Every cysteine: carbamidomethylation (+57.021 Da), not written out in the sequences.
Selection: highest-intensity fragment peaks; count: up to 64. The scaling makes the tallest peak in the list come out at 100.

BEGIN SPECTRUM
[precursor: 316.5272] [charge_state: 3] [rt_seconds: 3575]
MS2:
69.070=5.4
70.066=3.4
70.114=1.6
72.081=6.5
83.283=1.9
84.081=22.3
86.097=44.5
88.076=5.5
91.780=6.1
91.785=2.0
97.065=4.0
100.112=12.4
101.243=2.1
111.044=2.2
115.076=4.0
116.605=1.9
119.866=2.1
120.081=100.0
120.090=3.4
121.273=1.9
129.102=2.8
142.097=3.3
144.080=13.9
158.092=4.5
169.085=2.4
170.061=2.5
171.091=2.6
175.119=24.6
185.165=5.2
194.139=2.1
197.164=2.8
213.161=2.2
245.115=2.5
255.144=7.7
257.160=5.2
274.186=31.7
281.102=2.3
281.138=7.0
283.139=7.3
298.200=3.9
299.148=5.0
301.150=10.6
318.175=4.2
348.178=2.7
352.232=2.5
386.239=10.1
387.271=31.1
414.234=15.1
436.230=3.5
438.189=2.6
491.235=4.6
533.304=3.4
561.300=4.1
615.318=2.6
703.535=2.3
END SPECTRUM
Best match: KGDIFLVR (0.99)
Molecular formula: C44H74N12O11
Monoisotopic mass: 946.5600 Da
Mass error: -0.2 ppm
Cleavages seen: 5 of 7
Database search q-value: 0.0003
Order not fixed by the main ion series: K1-D3
Peak labels: 72.081 = imm V, 84.081 = imm K-NH3, 86.097 = imm L/I, 120.081 = imm F, 158.092 = y1-NH3, 175.119 = y1, 185.165 = int(LV-CO), 194.139 = y3++, 213.161 = int(LV), 257.160 = y2-NH3, 274.186 = y2, 283.139 = b3-H2O, 301.150 = b3, 386.239 = a4, 387.271 = y3, 414.234 = b4, 533.304 = a5, 561.300 = b5

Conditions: Species of origin: Mus musculus. Retinal proteomes of inherited retinal degeneration mouse models were compared with age- and sex-matched wild-type mice to find shared disease pathways and possible drug targets in retinitis pigmentosa. This set holds the rd10 cohort reared in darkness to postnatal day 28, then moved to cyclic light and sampled at postnatal day 38, with 6 rd10 and 6 wild-type retinas analysed by data-dependent acquisition. Sample details: material: retina; genotype: wild type; health: healthy; time: postnatal day 38; setting: dark rearing to postnatal day 28, then cyclic light rearing for 9 days; sex: male. enzyme=trypsin. Fragmentation: HCD; instrument: Q Exactive.